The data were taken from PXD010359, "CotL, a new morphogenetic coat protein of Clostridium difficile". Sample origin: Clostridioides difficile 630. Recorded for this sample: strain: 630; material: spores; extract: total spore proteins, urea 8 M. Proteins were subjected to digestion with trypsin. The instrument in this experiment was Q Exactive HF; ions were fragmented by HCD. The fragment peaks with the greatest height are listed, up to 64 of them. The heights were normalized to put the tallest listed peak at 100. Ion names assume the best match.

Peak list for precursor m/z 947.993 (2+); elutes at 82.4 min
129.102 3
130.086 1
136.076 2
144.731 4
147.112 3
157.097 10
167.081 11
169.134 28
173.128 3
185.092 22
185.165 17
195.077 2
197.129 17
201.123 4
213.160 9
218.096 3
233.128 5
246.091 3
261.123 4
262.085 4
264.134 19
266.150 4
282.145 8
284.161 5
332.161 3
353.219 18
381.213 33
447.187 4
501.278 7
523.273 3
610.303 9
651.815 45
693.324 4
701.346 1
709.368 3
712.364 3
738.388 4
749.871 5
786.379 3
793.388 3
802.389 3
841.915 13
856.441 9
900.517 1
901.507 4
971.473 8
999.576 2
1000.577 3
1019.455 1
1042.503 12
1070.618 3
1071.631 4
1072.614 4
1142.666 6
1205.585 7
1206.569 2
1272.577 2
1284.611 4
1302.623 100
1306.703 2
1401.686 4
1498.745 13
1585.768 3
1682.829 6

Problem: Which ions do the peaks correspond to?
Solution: y12 = 1302.623; y12^2+ = 651.815; int. PSPV = 381.213; int. PV-CO = 169.134; int. PS = 185.092; int. PSP-H2O = 264.134; a2 = 185.165; int. PV = 197.129; y14 = 1498.745; y16^2+ = 841.915; y10 = 1042.503; int. PS-H2O = 167.081; int. PS-CO = 157.097; y8 = 856.441; y6 = 610.303; b2 = 213.160; int. PSP = 282.145; y9 = 971.473; y11 = 1205.585; y16 = 1682.829; y14^2+ = 749.871; int. PY-CO = 233.128; int. SPV = 284.161; y13 = 1401.686; int. SPV-H2O = 266.150; int. PYAD = 447.187; int. PYADFV = 693.324; int. PY = 261.123; y12-H2O = 1284.611; y1-H2O = 129.102; int. PYA = 332.161; y1 = 147.112; y7 = 709.368; y5 = 523.273; y15^2+ = 793.388; y15 = 1585.768; immonium Y = 136.076; y13^2+ = 701.346; y1-NH3 = 130.086

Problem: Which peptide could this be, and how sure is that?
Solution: VIPSPVPYADFVSSSTTK
Match probability: 0.99

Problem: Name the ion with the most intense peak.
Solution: m/z 1302.623 is labelled y12, which refers to the last 12 residues (PYADFVSSSTTK), charge 1+.

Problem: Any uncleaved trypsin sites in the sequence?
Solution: Zero missed sites.

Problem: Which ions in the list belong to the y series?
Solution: y1, y5, y6, y7, y8, y9, y10, y11, y12, y13, y14, y15 and y16.